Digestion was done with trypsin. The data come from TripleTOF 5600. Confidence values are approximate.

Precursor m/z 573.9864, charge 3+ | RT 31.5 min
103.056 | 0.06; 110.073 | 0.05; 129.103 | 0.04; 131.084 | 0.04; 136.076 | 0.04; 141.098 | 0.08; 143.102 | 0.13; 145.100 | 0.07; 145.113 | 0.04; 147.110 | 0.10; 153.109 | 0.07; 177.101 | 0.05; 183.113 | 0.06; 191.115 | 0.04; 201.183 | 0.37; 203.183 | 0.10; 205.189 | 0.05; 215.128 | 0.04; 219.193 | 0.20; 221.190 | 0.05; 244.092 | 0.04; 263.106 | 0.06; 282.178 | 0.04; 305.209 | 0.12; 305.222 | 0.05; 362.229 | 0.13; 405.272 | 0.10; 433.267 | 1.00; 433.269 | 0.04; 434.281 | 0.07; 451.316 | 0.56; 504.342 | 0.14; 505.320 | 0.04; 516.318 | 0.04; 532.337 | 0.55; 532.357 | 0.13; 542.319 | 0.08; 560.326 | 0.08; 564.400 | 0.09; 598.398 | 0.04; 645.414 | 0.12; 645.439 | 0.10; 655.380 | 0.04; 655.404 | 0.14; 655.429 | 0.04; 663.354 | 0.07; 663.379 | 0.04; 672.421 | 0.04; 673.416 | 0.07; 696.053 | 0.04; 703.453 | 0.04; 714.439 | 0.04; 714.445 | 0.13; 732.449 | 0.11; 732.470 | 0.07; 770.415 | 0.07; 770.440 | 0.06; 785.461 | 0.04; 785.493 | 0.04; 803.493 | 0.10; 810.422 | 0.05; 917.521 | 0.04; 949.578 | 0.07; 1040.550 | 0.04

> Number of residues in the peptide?
Residues: 10.

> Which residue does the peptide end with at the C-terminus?
K, lysine.

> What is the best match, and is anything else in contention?
(itraq8)-QVISAFDGFK(itraq8) (99%)

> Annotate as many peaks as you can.
451.316 = y1, 532.337 = b2, 655.404 = y3, 504.342 = a2, 714.445 = b4-H2O, 305.209 = intact tag, 645.414 = b3, 732.449 = b4, 803.493 = b5, 405.272 = a1, 770.440 = y4, 917.521 = y5, 598.398 = y2, 785.493 = b5-H2O, 433.269 = b1

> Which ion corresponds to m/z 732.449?
The ion b4 gives the peak at m/z 732.449; it corresponds to the first 4 residues (QVIS), charge 1+.

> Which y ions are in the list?
y1, y2, y3, y4 and y5.